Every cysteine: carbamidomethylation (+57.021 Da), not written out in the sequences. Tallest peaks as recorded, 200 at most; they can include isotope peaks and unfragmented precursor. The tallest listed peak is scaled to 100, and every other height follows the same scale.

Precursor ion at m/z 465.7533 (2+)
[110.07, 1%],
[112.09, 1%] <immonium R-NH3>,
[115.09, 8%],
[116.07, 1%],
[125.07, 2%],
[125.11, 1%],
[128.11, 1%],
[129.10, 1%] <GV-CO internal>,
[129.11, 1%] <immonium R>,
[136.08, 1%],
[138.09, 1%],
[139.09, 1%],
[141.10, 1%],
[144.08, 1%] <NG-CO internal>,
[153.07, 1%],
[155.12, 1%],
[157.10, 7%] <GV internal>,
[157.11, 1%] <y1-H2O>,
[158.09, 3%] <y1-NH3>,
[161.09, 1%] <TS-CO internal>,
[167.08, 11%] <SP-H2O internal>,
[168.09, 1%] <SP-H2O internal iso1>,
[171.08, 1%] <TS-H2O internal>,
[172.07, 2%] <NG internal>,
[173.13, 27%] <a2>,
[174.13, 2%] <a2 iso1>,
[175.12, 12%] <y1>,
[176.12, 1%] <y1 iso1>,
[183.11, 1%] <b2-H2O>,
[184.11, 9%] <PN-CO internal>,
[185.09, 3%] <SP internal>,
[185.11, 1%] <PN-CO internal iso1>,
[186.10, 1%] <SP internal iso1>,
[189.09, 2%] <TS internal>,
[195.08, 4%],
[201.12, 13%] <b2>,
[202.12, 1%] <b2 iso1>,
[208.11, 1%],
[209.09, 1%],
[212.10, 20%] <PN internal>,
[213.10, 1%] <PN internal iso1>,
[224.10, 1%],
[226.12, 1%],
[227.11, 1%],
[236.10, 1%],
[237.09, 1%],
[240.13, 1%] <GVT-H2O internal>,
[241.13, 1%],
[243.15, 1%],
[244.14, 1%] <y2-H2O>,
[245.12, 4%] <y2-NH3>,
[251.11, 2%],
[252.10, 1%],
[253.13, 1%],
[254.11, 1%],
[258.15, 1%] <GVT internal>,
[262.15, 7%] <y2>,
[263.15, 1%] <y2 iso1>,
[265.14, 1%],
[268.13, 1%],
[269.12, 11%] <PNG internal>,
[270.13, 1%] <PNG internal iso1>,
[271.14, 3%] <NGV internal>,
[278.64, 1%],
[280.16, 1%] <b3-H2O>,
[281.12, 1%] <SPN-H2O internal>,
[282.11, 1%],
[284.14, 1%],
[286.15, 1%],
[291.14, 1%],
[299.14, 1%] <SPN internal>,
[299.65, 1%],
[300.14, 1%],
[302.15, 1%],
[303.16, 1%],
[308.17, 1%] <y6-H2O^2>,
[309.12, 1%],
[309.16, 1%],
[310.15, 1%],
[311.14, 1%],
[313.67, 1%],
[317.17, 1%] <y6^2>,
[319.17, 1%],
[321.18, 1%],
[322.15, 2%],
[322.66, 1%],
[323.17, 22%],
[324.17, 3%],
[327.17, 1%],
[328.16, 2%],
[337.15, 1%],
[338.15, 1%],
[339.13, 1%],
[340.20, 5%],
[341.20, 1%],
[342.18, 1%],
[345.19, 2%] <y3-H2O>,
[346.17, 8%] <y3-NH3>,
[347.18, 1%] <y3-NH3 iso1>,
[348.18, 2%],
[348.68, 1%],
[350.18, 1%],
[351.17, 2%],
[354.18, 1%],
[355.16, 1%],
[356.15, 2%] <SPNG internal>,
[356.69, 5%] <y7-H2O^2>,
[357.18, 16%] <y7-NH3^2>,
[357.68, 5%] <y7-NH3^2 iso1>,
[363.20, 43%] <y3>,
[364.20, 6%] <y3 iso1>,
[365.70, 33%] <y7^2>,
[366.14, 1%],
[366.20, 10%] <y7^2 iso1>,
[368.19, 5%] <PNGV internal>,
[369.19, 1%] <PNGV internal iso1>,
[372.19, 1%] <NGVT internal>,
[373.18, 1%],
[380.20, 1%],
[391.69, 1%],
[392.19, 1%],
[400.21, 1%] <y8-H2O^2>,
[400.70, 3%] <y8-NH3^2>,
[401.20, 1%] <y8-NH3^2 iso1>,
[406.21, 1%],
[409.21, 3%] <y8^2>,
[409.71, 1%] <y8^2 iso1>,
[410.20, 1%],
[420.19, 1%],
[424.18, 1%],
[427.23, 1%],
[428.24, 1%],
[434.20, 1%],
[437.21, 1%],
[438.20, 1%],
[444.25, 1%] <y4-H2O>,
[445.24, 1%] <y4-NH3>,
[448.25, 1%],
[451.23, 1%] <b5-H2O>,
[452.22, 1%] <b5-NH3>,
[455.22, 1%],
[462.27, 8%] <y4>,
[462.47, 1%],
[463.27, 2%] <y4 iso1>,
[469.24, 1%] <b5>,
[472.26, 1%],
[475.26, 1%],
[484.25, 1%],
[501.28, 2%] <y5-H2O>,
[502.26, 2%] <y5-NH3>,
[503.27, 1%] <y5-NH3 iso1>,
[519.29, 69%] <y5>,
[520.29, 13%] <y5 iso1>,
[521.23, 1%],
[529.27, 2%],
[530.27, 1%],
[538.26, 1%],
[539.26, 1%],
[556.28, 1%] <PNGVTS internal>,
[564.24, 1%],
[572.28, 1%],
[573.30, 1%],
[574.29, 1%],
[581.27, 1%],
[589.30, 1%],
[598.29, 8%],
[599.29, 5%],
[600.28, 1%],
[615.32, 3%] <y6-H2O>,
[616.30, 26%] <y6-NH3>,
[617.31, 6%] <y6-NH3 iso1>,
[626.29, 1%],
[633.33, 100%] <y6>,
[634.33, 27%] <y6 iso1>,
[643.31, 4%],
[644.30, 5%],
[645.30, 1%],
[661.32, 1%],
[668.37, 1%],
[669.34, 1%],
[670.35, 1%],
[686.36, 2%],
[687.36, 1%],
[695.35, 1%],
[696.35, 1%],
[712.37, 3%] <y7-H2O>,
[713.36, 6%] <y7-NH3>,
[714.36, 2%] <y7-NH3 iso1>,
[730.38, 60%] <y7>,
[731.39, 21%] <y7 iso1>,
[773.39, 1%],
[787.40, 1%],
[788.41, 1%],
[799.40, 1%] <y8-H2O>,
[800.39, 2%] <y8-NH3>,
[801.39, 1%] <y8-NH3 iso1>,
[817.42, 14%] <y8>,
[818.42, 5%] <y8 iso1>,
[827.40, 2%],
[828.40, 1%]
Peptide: ISPNGVTSR
Probability: 0.99
Lower-ranked matches: none in contention
Mods: none
Monoisotopic mass: 929.4930 Da
Mass error: -1.1 ppm
Intensity explained: 83%
Bond coverage: 8 of 8
Order not fixed by the main ion series: none

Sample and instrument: Sample conditions: run type: standard. The method of fragmentation was HCD. The peptides are synthetic standards.